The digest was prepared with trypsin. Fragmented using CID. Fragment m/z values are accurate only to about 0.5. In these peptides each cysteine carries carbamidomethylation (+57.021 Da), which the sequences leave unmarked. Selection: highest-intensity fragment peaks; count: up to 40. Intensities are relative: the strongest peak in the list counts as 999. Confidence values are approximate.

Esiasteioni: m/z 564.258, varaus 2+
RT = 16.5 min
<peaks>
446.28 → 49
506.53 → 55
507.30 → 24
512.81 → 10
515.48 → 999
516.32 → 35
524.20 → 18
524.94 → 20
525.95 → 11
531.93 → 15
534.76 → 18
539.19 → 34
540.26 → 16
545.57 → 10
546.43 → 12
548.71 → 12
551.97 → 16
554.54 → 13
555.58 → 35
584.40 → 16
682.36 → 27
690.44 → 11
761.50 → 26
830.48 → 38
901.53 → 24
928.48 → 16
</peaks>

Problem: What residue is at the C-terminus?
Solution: Arginine, R.

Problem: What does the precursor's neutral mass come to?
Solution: The value is 1126.501 Da, the product of (m/z − 1.00728) and 2.

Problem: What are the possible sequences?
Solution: KAS[+79.9663]AEDLSAR, confident

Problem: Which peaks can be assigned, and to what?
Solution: precursor-H3PO4++ 515.48 | y4 446.28 | y8-H3PO4 830.48 | precursor-H2O++ 555.58 | b6 682.36 | y7 761.50 | y9-H3PO4 901.53 | b6-H3PO4 584.40